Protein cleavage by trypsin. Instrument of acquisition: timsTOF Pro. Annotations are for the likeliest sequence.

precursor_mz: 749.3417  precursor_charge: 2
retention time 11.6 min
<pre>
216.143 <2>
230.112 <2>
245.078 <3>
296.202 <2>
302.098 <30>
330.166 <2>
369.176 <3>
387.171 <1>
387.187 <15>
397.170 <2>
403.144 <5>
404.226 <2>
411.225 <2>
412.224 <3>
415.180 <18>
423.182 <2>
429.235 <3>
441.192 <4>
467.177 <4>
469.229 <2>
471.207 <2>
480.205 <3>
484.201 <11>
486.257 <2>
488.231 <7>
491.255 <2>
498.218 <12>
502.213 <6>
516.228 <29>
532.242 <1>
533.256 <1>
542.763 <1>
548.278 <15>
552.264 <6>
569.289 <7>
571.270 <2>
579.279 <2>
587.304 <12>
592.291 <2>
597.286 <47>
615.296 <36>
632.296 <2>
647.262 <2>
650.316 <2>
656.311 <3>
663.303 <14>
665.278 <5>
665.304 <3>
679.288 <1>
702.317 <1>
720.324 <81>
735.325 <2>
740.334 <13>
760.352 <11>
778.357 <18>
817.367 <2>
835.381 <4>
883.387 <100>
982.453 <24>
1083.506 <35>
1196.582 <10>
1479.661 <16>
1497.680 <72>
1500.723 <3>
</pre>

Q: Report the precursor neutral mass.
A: From (m/z − 1.00728) × 2 we get 1496.669 Da.

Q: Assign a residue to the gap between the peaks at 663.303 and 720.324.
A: The gap equals 57.021 and corresponds to glycine (G), which has a residue mass of 57.021.

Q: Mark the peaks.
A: 404.23 (y3 +QTR) | 491.26 (y4 +S) | 548.28 (y5 +G) | 663.30 (y6 +D) | 720.32 (y7 +G) | 883.39 (y8 +Y) | 982.45 (y9 +V) | 1083.51 (y10 +T) | 1196.58 (y11 +I) | 656.31 (y12++ +D) | 302.10 (b3 +GED) | 415.18 (b4 +I) | 516.23 (b5 +T) | 615.30 (b6 +V) | 778.36 (b7 +Y) | 835.38 (b8 +G) | 702.32 (y7-H2O) | 533.26 (y10-H2O++) | 397.17 (b4-H2O) | 498.22 (b5-H2O) | 597.29 (b6-H2O) | 760.35 (b7-H2O) | 817.37 (b8-H2O) | 387.19 (a4) | 488.23 (a5) | 587.30 (a6) | 740.33 (p-H2O++) | 1497.68 (p) | 230.11 (QT internal) | 245.08 (ED internal) | 330.17 (DIT internal) | 429.24 (DITV internal)

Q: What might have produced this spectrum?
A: GEDITVYGDGSQTR - firm, 99%

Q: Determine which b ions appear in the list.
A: b3, b4, b5, b6, b7 and b8.

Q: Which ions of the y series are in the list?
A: y3, y4, y5, y6, y7, y8, y9, y10, y11 and y12.

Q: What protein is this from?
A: NAD-dependent epimerase/dehydratase (Amuc_0029, B2UL87), residues 195 to 208.

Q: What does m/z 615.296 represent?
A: The m/z 615.296 peak is b6, meaning the first 6 residues (GEDITV), charge 1+.